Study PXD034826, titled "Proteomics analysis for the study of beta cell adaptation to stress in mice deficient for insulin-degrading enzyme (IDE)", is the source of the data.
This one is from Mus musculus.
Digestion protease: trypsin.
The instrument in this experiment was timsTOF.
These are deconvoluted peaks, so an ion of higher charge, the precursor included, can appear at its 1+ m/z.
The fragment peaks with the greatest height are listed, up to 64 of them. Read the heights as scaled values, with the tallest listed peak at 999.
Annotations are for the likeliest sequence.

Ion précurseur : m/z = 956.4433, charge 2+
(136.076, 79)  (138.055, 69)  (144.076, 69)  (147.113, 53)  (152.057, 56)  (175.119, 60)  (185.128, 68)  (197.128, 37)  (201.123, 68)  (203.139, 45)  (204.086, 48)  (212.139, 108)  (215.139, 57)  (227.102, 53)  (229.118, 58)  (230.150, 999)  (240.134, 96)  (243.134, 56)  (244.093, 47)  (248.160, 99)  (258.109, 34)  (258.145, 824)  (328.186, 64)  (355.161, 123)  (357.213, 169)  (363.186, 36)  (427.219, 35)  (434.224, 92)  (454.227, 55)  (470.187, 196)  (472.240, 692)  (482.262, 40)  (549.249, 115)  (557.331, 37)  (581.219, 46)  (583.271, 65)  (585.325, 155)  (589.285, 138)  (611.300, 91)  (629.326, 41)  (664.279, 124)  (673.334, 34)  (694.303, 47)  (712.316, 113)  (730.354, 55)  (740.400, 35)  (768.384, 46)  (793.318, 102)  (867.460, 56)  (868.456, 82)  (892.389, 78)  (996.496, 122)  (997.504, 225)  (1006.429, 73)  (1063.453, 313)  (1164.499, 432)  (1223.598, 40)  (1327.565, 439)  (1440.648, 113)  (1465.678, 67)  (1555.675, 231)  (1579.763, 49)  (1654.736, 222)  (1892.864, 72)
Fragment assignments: 147.113 [y1 +K], 248.160 [y2 +T], 363.186 [y3 +D], 434.224 [y4 +A], 549.249 [y5 +D], 664.279 [y6 +D], 793.318 [y7 +E], 892.389 [y8 +V], 1006.429 [y9 +N], 1063.453 [y10 +G], 1164.499 [y11 +T], 1327.565 [y12 +Y], 1440.648 [y13 +L], 1555.675 [y14 +D], 1654.736 [y15 +V], 258.145 [b2 +[+57.0215]-SI], 357.213 [b3 +V], 472.240 [b4 +D], 585.325 [b5 +L], 712.316 [y13-17^2], 240.134 [b2-18], 454.227 [b4-18], 230.150 [a2], 557.331 [a5], 201.123 [int. DL-28], 229.118 [int. DL], 328.186 [int. IVD], 136.076 [imm. Y]
What it could be: {"[+57.0215]-SIVDLYTGNVEDDADTK": "fair"}